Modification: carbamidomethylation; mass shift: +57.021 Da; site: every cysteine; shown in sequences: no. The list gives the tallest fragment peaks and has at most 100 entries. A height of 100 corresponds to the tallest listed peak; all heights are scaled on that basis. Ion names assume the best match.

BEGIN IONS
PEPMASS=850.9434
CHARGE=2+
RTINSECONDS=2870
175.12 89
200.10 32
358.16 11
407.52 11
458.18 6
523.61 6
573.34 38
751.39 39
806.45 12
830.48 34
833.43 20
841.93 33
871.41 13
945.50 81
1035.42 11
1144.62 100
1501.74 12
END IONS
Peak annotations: y10 1144.62, y1 175.12, y8 945.50, y13^2+ 751.39, y5 573.34, y7 830.48, parent-H2O^2+ 841.93, b2 200.10, b8 871.41, int EEV 358.16, b4 458.18
Possible peptides: {"AQEEVAKDKEGLVER": "99%"}
Mods: none
Error: -1.1 ppm
Intensity explained: 87%
Bond coverage: 7 of 14
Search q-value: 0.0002
Neutral mass: 1699.872 Da

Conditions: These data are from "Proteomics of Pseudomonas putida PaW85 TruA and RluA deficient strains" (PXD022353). The sample was sourced from Pseudomonas putida KT2440. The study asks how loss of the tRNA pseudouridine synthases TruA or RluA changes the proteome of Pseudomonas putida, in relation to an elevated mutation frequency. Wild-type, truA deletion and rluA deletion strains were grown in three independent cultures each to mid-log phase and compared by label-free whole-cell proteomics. Recorded for this sample: strain: PaW85 (KT2440 isogenic); material: whole cells; genotype: wild type; medium: M9 glucose + casamino acids; time: mid-log phase. The peptides come from proteins digested with trypsin. Mass spectrometer used: LTQ Orbitrap XL.